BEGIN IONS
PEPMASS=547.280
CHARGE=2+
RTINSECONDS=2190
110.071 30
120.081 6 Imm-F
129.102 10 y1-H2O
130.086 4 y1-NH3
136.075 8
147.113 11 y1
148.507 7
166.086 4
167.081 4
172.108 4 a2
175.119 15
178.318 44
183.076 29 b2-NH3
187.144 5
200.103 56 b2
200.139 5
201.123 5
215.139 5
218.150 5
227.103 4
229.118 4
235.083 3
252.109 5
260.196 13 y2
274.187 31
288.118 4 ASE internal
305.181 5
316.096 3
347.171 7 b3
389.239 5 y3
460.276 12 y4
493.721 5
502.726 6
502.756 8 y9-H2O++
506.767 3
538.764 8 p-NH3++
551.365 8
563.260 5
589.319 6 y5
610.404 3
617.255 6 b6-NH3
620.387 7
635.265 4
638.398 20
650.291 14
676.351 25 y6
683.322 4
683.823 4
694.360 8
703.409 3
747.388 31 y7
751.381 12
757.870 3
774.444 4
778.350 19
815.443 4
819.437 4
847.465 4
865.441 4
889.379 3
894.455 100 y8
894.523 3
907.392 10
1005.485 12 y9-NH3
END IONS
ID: AQFASEAELK - very strong
Modified residues: none; Elemental formula: C48H76N12O17; Theoretical neutral mass: 1092.5451 Da; Backbone bonds with an ion: 8 of 9; Neutral mass: 1092.545 Da

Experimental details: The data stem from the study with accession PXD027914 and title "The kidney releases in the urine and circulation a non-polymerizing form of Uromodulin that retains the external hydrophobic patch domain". Sample details: organism: Homo sapiens; method: Orbitrap Fusion Lumos, trypsin digest, EThcD. Digestion enzyme: trypsin. The technique used to fragment the peptides was HCD.